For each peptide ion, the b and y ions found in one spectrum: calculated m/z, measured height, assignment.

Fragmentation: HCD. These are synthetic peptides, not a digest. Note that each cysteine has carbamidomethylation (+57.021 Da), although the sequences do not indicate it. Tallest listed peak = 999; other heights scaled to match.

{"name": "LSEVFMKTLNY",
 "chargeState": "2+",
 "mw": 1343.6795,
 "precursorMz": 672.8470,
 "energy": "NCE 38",
 "msms": [[182.081, 480, "y_1"], [201.123, 999, "b_2"], [296.124, 337, "y_2"], [330.166, 661, "b_3"], [409.208, 26, "y_3"], [429.234, 143, "b_4"], [508.268, 363, "y_8++"], [510.256, 52, "y_4"], [576.303, 65, "b_5"], [638.351, 454, "y_5"], [707.343, 52, "b_6"], [769.391, 234, "y_6"], [835.438, 52, "b_7"], [916.460, 272, "y_7"], [936.486, 143, "b_8"]]}

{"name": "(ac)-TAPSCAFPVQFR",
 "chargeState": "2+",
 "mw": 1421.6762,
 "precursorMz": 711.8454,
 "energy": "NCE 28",
 "msms": [[175.119, 100, "y_1"], [322.187, 90, "y_2"], [399.187, 40, "b_4"], [450.246, 70, "y_3"], [512.755, 30, "y_8++"], [559.218, 40, "b_5"], [604.798, 999, "y_10++"], [630.255, 60, "b_6"], [640.316, 260, "y_11++"], [646.367, 899, "y_5"], [793.436, 380, "y_6"], [864.473, 290, "y_7"], [1024.503, 190, "y_8"], [1111.535, 180, "y_9"], [1208.588, 110, "y_10"]]}

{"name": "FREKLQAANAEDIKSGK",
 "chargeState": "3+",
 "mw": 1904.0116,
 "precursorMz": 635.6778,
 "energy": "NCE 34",
 "msms": [[147.113, 290, "y_1"], [204.134, 350, "y_2"], [281.161, 40, "b_4++"], [291.166, 999, "y_3"], [304.177, 180, "b_2"], [337.703, 180, "b_5++"], [388.711, 40, "y_7++"], [401.732, 200, "b_6++"], [419.261, 629, "y_4"], [424.230, 60, "y_8++"], [433.219, 210, "b_3"], [437.251, 390, "b_7++"], [472.769, 370, "b_8++"], [481.251, 70, "y_9++"], [516.770, 50, "y_10++"], [529.791, 270, "b_9++"], [532.345, 549, "y_5"], [561.314, 300, "b_4"], [565.309, 150, "b_10++"], [629.831, 60, "b_11++"], [647.372, 500, "y_6"], [674.398, 220, "b_5"], [687.344, 569, "b_12++"], [743.886, 60, "b_13++"], [776.415, 539, "y_7"], [801.428, 80, "y_15++"], [802.457, 390, "b_6"], [807.934, 40, "b_14++"], [847.452, 609, "y_8"], [851.450, 50, "b_15++"], [873.494, 270, "b_7"], [944.531, 280, "b_8"], [961.495, 699, "y_9"], [1032.532, 350, "y_10"], [1058.574, 70, "b_9"], [1103.569, 200, "y_11"], [1373.681, 150, "b_12"]]}

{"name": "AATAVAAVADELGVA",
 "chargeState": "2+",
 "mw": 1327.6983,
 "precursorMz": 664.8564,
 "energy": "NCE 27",
 "msms": [[143.081, 120, "b_2"], [189.123, 450, "y_2"], [244.129, 250, "b_3"], [246.145, 240, "y_3"], [315.166, 589, "b_4"], [359.229, 150, "y_4"], [414.235, 789, "b_5"], [485.272, 649, "b_6"], [556.309, 999, "b_7"], [655.377, 789, "b_8"], [674.336, 320, "y_7"], [726.414, 270, "b_9"], [773.404, 180, "y_8"], [841.441, 130, "b_10"], [915.478, 70, "y_10"], [970.484, 629, "b_11"], [1083.568, 110, "b_12"], [1140.589, 699, "b_13"]]}

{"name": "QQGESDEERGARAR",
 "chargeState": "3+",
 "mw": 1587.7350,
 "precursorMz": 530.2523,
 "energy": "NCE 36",
 "msms": [[175.119, 140, "y_1"], [246.156, 30, "y_2"], [257.124, 30, "b_2"], [265.662, 40, "y_5++"], [343.712, 270, "y_6++"], [408.233, 390, "y_7++"], [472.755, 629, "y_8++"], [530.268, 180, "y_9++"], [573.784, 450, "y_10++"], [638.305, 160, "y_11++"], [666.816, 999, "y_12++"], [707.819, 70, "b_13++"], [730.845, 40, "y_13++"]]}

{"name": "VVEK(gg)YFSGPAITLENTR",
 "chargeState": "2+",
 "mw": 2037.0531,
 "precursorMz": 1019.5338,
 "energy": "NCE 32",
 "msms": [[175.119, 60, "y_1"], [199.144, 110, "b_2"], [276.167, 30, "y_2"], [328.187, 40, "b_3"], [390.210, 140, "y_3"], [519.252, 120, "y_4"], [570.325, 120, "b_4"], [632.336, 120, "y_5"], [733.384, 539, "y_6"], [846.468, 110, "y_7"], [855.944, 40, "y_14++"], [880.456, 60, "b_6"], [917.505, 40, "y_8"], [920.465, 20, "y_15++"], [967.488, 40, "b_7"], [970.000, 10, "y_16++"], [1014.558, 519, "y_9"], [1024.510, 20, "b_8"], [1071.579, 799, "y_10"], [1158.611, 999, "y_11"], [1192.600, 20, "b_10"], [1305.680, 999, "y_12"], [1468.743, 779, "y_13"], [1710.881, 40, "y_14"], [1839.924, 20, "y_15"]]}

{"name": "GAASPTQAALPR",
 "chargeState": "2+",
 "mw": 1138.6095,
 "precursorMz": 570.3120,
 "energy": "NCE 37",
 "msms": [[129.066, 360, "b_2"], [175.119, 70, "y_1"], [200.103, 400, "b_3"], [272.172, 320, "y_2"], [287.135, 120, "b_4"], [378.722, 20, "y_7++"], [385.256, 130, "y_3"], [427.248, 210, "y_8++"], [456.293, 270, "y_4"], [470.764, 30, "y_9++"], [485.235, 10, "b_6"], [527.330, 440, "y_5"], [655.389, 340, "y_6"], [756.436, 340, "y_7"], [853.489, 999, "y_8"], [940.521, 170, "y_9"], [1011.558, 50, "y_10"]]}

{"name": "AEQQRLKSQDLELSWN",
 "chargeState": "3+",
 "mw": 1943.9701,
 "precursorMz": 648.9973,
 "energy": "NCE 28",
 "msms": [[133.061, 300, "y_1"], [201.087, 14, "b_2"], [319.140, 71, "y_2"], [592.805, 29, "b_10++"], [613.305, 43, "b_5"], [649.347, 999, "b_11++"], [713.868, 157, "b_12++"], [726.389, 57, "b_6"], [770.410, 143, "b_13++"], [813.926, 200, "b_14++"], [854.484, 14, "b_7"], [906.966, 57, "b_15++"]]}

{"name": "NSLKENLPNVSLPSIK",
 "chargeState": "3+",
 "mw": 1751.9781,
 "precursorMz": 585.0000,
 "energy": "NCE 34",
 "msms": [[147.113, 260, "y_1"], [202.082, 110, "b_2"], [260.197, 140, "y_2"], [315.166, 110, "b_3"], [343.677, 20, "b_6++"], [347.229, 80, "y_3"], [400.219, 40, "b_7++"], [444.282, 999, "y_4"], [448.745, 20, "b_8++"], [477.785, 290, "y_9++"], [534.327, 20, "y_10++"], [557.366, 200, "y_5"], [572.304, 120, "b_5"], [591.348, 20, "y_11++"], [644.398, 639, "y_6"], [686.347, 420, "b_6"], [719.917, 20, "y_13++"], [743.466, 290, "y_7"], [799.431, 380, "b_7"], [857.509, 290, "y_8"], [896.484, 40, "b_8"], [954.562, 300, "y_9"], [1010.527, 70, "b_9"]]}

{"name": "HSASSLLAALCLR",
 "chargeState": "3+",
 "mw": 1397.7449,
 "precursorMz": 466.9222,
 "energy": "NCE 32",
 "msms": [[175.119, 250, "y_1"], [225.098, 50, "b_2"], [281.163, 100, "y_4++"], [288.203, 70, "y_2"], [296.135, 30, "b_3"], [348.687, 40, "b_7++"], [383.167, 40, "b_4"], [384.206, 40, "b_8++"], [448.234, 500, "y_3"], [470.199, 220, "b_5"], [561.318, 619, "y_4"], [583.283, 789, "b_6"], [632.355, 729, "y_5"], [696.367, 320, "b_7"], [703.392, 999, "y_6"], [767.405, 90, "b_8"], [816.476, 140, "y_7"], [838.442, 100, "b_9"]]}

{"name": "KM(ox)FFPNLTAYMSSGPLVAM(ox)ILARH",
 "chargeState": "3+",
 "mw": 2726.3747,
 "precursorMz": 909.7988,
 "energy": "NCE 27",
 "msms": [[156.077, 799, "y_1"], [276.138, 150, "b_2"], [312.178, 250, "y_2"], [383.215, 450, "y_3"], [414.231, 150, "y_7++"], [423.206, 100, "b_3"], [463.766, 150, "y_8++"], [496.299, 350, "y_4"], [498.255, 100, "b_8++"], [533.773, 150, "b_9++"], [568.834, 749, "y_10++"], [570.274, 549, "b_4"], [597.345, 350, "y_11++"], [609.383, 200, "y_5"], [615.305, 250, "b_10++"], [640.861, 150, "y_12++"], [667.327, 100, "b_5"], [680.825, 100, "b_11++"], [684.377, 300, "y_13++"], [724.341, 150, "b_12++"], [749.897, 150, "y_14++"], [756.419, 250, "y_6"], [781.370, 100, "b_6"], [827.456, 799, "y_7"], [831.429, 250, "y_15++"], [894.454, 250, "b_7"], [901.436, 200, "b_16++"], [917.471, 200, "y_17++"], [926.524, 300, "y_8"], [950.970, 150, "b_17++"], [986.489, 150, "b_18++"], [995.502, 100, "b_8"], [1066.539, 400, "b_9"], [1079.561, 999, "y_20++"], [1136.661, 400, "y_10"], [1153.095, 200, "y_21++"], [1193.682, 300, "y_11"], [1226.629, 200, "y_22++"], [1229.602, 150, "b_10"], [1280.714, 150, "y_12"], [1286.660, 200, "b_23++"], [1300.147, 150, "y_23++"], [1360.643, 100, "b_11"], [1367.746, 200, "y_13"]]}